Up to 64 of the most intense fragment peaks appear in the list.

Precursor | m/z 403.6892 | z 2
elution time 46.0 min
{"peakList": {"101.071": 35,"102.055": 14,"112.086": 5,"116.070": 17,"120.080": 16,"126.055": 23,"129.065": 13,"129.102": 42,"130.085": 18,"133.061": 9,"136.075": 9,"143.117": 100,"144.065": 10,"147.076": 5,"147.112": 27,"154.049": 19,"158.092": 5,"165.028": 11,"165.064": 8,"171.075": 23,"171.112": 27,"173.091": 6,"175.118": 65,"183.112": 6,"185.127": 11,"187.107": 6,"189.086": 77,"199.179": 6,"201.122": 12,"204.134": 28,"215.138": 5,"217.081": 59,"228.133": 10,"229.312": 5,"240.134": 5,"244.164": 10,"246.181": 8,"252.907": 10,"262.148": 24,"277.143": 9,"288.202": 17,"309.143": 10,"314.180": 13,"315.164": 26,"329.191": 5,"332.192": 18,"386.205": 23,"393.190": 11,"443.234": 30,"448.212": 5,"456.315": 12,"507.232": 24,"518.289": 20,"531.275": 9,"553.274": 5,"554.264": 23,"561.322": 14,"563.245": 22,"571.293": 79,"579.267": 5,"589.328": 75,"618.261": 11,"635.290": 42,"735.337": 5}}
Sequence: AGM[+15.9949]EASPK (confidence 90%)
Molecular formula: C32H55N9O13S | Share of listed intensity explained: 13% | Cleavages seen: 5 of 7 | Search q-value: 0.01 | Protein match: Thioredoxin peroxidase (VC_0731, Q9KTZ9) | Protein's organism: Vibrio cholerae | Neutral mass: 805.364 Da | Order taken from the database: E4-S6
Annotation: 101.07 -> a2, 102.06 -> Imm-E, 129.07 -> b2, 129.10 -> y1-H2O, 130.09 -> y1-NH3, 147.11 -> y1, 244.16 -> y2, 531.28 -> y5, 735.34 -> y7

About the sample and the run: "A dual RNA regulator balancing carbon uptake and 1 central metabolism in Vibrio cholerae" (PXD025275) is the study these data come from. Sample organism: Vibrio cholerae O1 biovar El Tor str. N16961. Recorded for this sample: material: cell lysate immunoprecipitate; genotype: wild type with SPA-tagged vcdP over-expression plasmid; treatment: anti-FLAG pull-down; medium: LB; time: mid-log phase. The proteins had been digested by trypsin. Run on Q Exactive Plus, fragmented with HCD.